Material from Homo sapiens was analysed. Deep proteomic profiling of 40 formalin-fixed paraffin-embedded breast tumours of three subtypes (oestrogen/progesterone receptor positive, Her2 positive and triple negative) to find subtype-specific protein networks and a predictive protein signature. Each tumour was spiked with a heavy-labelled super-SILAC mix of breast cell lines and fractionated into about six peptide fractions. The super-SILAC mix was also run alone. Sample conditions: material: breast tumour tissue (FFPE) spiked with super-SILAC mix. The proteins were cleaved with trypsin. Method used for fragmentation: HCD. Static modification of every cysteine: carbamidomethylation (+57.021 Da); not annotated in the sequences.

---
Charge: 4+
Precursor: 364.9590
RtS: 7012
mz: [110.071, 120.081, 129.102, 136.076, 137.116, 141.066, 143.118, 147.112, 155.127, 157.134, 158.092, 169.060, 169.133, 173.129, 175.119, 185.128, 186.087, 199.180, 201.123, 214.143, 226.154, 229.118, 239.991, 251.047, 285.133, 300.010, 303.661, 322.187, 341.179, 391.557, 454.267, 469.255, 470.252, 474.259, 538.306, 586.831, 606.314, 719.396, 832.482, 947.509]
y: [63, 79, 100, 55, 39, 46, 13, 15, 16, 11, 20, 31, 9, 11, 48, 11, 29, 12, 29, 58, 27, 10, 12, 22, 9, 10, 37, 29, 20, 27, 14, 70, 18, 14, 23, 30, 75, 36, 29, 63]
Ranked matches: {"VANPKDIIHFFR": "confident"}
Molecular formula: C69H105N19O16 | Calculated monoisotopic mass: 1455.7987 Da | Precursor mass error: +5.6 ppm | Bonds covered: 9 of 11 | Taxon: Homo sapiens | Precursor neutral mass: 1455.807 Da | Order not fixed by the main ion series: V1-N3
Fragment matches: {"y1": 175.12, "y2": 322.19, "y3": 469.26, "y4": 606.31, "y4²⁺": 303.66, "y5": 719.40, "y6": 832.48, "y7": 947.51, "y7²⁺": 474.26, "y8²⁺": 538.31, "y9²⁺": 586.83, "y9³⁺": 391.56, "y1-NH3": 158.09, "a2": 143.12, "internal AN": 186.09, "internal DI-CO": 201.12, "internal PK": 226.15, "internal DI": 229.12, "internal HF": 285.13, "internal PKD": 341.18, "internal PKDI": 454.27, "imm H": 110.07, "imm F": 120.08}